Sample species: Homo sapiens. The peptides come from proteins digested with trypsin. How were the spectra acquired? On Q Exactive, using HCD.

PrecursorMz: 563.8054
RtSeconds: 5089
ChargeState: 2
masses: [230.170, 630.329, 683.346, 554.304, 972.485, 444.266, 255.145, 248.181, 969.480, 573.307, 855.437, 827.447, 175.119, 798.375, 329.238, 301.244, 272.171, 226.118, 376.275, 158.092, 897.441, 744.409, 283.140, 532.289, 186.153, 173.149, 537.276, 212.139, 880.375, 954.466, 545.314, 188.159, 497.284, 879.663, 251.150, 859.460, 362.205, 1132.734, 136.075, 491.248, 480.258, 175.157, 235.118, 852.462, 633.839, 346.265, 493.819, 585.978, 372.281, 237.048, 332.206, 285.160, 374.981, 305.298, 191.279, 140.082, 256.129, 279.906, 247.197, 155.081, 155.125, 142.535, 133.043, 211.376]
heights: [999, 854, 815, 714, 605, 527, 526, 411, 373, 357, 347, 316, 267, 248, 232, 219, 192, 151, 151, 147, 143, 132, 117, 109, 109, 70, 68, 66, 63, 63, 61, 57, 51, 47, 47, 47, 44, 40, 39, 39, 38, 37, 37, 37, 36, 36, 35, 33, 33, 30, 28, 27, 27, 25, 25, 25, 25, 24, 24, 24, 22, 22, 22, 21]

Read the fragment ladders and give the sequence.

The precursor sits at m/z 563.8054 with charge 2+, so the neutral mass is 1125.596 Da.

y ladder (C-terminus first), start = water + proton (19.018):
y1 175.119: +156.101 = R
y2 272.171: +97.052 = P
y4 497.284: +225.113 = maybe P + Q; order not shown
y5 554.304: +57.020 = G
y6 683.346: +129.042 = E
y7 798.375: +115.029 = D
From the last y ion to the whole peptide (MH+): 328.23 = V with the terminal +229.16

b series | from N-terminus | start H+ (1.007):
b1 329.238: +328.231 = V with the terminal +229.16
b2 444.266: +115.028 = D
b3 573.307: +129.041 = E
b4 630.329: +57.022 = G
b6 855.437: +225.108 = maybe P + Q; order not shown
What is left from the last b ion to MH+ less water: 253.16 = maybe P + R; order not shown

These singly charged ions give only part of the sequence: (tmt)-VDEG<225.108>PR.

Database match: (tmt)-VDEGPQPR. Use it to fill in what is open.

225.108 Da is PQ, whose residues add up to 225.111.
Total: 1125.598 Da calculated, 1125.596 Da from the precursor.

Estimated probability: 99%
Marked peaks: 230.17 -> cleaved tag; 630.33 -> b4; 683.35 -> y6; 554.30 -> y5; 444.27 -> b2; 255.15 -> y2-NH3; 573.31 -> b3; 855.44 -> b6; 827.45 -> a6; 175.12 -> y1; 798.38 -> y7; 329.24 -> b1; 301.24 -> a1; 272.17 -> y2; 226.12 -> int. PQ; 158.09 -> y1-NH3; 283.14 -> int. GPQ; 537.28 -> y5-NH3; 545.31 -> a3; 497.28 -> y4; 480.26 -> y4-NH3; 155.08 -> int. GP